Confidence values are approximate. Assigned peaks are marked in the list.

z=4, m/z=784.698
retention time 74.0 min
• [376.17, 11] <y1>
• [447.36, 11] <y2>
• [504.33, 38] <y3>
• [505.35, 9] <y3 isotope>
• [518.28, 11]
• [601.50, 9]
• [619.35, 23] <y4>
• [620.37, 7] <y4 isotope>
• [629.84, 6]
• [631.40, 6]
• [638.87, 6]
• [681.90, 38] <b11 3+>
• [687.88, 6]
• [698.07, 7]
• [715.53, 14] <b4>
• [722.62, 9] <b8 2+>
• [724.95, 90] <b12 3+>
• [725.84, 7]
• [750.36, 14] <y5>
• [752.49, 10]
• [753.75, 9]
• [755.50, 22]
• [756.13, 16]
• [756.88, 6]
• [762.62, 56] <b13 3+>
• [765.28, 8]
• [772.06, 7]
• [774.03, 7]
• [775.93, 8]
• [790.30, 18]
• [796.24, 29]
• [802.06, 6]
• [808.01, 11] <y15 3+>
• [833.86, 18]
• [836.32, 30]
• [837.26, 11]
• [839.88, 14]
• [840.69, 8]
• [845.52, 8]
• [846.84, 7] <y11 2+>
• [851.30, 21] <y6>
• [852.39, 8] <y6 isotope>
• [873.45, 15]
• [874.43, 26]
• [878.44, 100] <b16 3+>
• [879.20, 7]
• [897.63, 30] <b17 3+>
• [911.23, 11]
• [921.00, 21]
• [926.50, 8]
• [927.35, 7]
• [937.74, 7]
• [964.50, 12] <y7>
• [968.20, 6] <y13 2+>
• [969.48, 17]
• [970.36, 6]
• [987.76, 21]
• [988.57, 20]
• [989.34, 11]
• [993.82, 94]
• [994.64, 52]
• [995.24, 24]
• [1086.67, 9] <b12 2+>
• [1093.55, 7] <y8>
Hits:
#1 [TMT6plex]-ELNEEK[TMT6plex]LEK[TMT6plex]LEEITMDGAK[TMT6plex] - 99%
Formula: C126[13C]16H239N27[15N]4O44S
Intensity explained: 45%
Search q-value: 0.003
Species: Mus musculus

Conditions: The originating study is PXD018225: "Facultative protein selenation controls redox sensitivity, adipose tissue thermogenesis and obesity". The sample is from Mus musculus. Digestion protease: trypsin. Run on LTQ Orbitrap Velos, fragmented with CID. Fragment m/z values are accurate only to about 0.5.